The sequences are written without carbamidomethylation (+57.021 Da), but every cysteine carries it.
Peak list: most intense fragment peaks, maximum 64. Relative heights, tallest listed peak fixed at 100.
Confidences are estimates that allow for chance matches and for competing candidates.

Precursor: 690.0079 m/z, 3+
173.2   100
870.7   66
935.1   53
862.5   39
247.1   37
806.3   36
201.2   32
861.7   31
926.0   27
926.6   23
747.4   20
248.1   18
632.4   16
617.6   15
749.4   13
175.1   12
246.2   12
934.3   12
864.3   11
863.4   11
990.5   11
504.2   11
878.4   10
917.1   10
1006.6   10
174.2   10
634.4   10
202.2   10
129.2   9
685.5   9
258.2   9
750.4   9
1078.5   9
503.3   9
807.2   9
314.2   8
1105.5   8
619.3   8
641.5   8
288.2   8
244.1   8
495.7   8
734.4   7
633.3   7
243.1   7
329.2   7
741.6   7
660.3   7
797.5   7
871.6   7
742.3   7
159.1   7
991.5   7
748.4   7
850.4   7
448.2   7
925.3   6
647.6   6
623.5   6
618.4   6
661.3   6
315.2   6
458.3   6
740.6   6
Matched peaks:
y4: 503.3
y5 +E: 632.4
y6 +D: 747.4
y7 +D: 862.5
y8 +K: 990.5
y8++: 495.7
y9 +D: 1105.5
y11++ +E(na)L: 685.5
y12++ +Q: 749.4
y13++ +I: 806.3
y14++ +E: 870.7
y15++ +Q: 934.3
b2 +SI: 201.2
b3 +Q: 329.2
b4 +E: 458.3
b7 +IQE(na): 850.4
b9 +LD: 1078.5
b16+++: 641.5
y1-H2O: 129.2
y14-H2O++: 861.7
a2: 173.2
y5 M+1: 633.3
y6 M+1: 748.4
y7 M+1: 863.4
y8 M+1: 991.5
Matches:
1) SIQEIQELDKDDESLRK plus a sodium ion in place of a proton (+21.982 Da), site not determined: 0.90
From protein: Rho GDP-dissociation inhibitor 1 (ARHGDIA, P52565)
Taxon: Homo sapiens
Measured neutral mass: 2067.002 Da

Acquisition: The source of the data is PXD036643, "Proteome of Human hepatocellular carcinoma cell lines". Origin (species): Homo sapiens. The sample: run type: fraction series; strain: HCCLM3; material: cultured cells; health: hepatocellular carcinoma; medium: DMEM with 10% fetal bovine serum; extract: whole-cell lysate tryptic peptides, high-pH reversed-phase fractionated; fraction: 1. Digestion was done with trypsin. The mass spectrometer used was Q Exactive HF, with HCD as the fragmentation method. Fragment tolerance: 0.5 m/z.